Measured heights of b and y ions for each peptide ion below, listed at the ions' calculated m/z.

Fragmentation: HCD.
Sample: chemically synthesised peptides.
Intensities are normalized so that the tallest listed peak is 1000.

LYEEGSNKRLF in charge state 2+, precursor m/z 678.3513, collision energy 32
166.09 93 "y1"
277.15 395 "b2"
406.20 93 "b3"
435.27 93 "y3"
475.76 163 "y8++"
539.27 70 "b9++"
540.28 326 "y9++"
621.81 535 "y10++"
677.41 140 "y5"
764.44 116 "y6"
821.46 698 "y7"
950.51 651 "y8"
1079.55 1000 "y9"
1242.61 163 "y10"

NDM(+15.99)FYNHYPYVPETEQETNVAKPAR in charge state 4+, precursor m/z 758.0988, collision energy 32
175.12 60 "y1"
230.08 70 "b2"
246.16 20 "y2"
343.21 450 "y3"
377.11 80 "b3"
378.23 20 "y7++"
428.75 20 "y8++"
469.68 30 "b7++"
471.30 120 "y4"
523.93 320 "y14+++"
524.18 20 "b4"
542.34 240 "y5"
551.21 80 "b8++"
557.30 50 "y10++"
599.73 70 "b9++"
621.83 20 "y11++"
641.41 60 "y6"
672.35 280 "y12++"
681.27 30 "b10++"
736.87 140 "y13++"
755.45 80 "y7"
785.40 1000 "y14++"
834.93 70 "y15++"
856.50 130 "y8"
894.37 10 "b14++"
916.46 10 "y16++"
938.35 90 "b7"
964.99 80 "y17++"
985.54 130 "y9"
1101.41 180 "b8"
1113.60 90 "y10"
1242.64 50 "y11"
1343.69 70 "y12"
1361.53 100 "b10"
1460.59 60 "b11"
1569.79 80 "y14"

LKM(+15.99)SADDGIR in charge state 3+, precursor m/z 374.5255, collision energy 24
173.12 20 "y3++"
175.12 210 "y1"
230.63 40 "y4++"
238.63 30 "b4++"
242.19 70 "b2"
274.15 60 "b5++"
288.14 30 "y5++"
288.20 130 "y2"
331.66 150 "b6++"
345.22 1000 "y3"
389.18 80 "b7++"
389.22 20 "b3"
440.70 40 "y8++"
460.25 790 "y4"
476.25 80 "b4"
504.74 610 "y9++"
547.29 90 "b5"
575.28 880 "y5"
646.32 50 "y6"
662.32 60 "b6"
733.35 80 "y7"
834.37 20 "b8"
880.38 40 "y8"

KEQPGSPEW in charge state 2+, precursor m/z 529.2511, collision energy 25
205.10 660 "y1"
258.14 20 "b2"
334.14 40 "y2"
362.68 10 "b7++"
386.20 490 "b3"
427.21 20 "b8++"
431.19 460 "y3"
483.26 20 "b4"
518.22 50 "y4"
540.28 60 "b5"
627.31 470 "b6"
672.30 710 "y6"
724.36 40 "b7"
800.36 20 "y7"
853.41 1000 "b8"

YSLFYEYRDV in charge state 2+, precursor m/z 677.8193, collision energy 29
233.11 30 "y2"
251.10 340 "b2"
364.19 120 "b3"
389.21 60 "y3"
422.70 30 "y6++"
511.26 70 "b4"
552.28 320 "y4"
681.32 390 "y5"
844.38 1000 "y6"
991.45 980 "y7"
1104.54 370 "y8"
1191.57 220 "y9"

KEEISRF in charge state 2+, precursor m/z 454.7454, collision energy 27
166.09 110 "y1"
258.14 40 "b2"
372.21 30 "b6++"
387.19 20 "b3"
409.22 70 "y3"
522.30 160 "y4"
651.35 550 "y5"
780.39 1000 "y6"

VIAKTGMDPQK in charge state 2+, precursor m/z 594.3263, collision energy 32
147.11 130 "y1"
213.16 340 "b2"
275.17 50 "y2"
284.20 80 "b3"
372.22 1000 "y3"
412.29 50 "b4"
452.73 80 "y8++"
487.25 50 "y4"
488.25 290 "y9++"
513.34 90 "b5"
544.79 130 "y10++"
570.36 20 "b6"
618.29 20 "y5"
675.31 180 "y6"
701.40 20 "b7"
776.36 510 "y7"
816.43 370 "b8"
904.46 170 "y8"
975.49 500 "y9"
1041.54 40 "b10"
1088.58 10 "y10"

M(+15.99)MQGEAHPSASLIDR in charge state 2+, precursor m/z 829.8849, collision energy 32
175.12 190 "y1"
279.08 60 "b2"
290.15 50 "y2"
403.23 20 "y3"
407.14 90 "b3"
464.16 20 "b4"
498.27 50 "y9++"
516.31 20 "y4"
533.79 20 "y10++"
593.21 40 "b5"
603.35 50 "y5"
626.82 50 "y12++"
664.24 40 "b6"
674.38 30 "y6"
690.85 80 "y13++"
756.37 50 "y14++"
761.42 50 "y7"
801.30 150 "b7"
858.47 1000 "y8"
995.53 220 "y9"
1066.56 160 "y10"
1195.61 40 "y11"
1252.63 150 "y12"
1380.69 50 "y13"
1484.65 20 "b14"
1511.73 10 "y14"

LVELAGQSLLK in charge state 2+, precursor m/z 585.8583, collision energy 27
147.11 80 "y1"
213.16 720 "b2"
260.20 70 "y2"
342.20 440 "b3"
358.72 50 "y7++"
373.28 30 "y3"
415.26 20 "y8++"
455.29 100 "b4"
460.31 90 "y4"
479.78 30 "y9++"
526.32 60 "b5"
529.32 30 "y10++"
588.37 40 "y5"
645.39 590 "y6"
716.43 660 "y7"
829.51 420 "y8"
958.56 1000 "y9"
1057.63 60 "y10"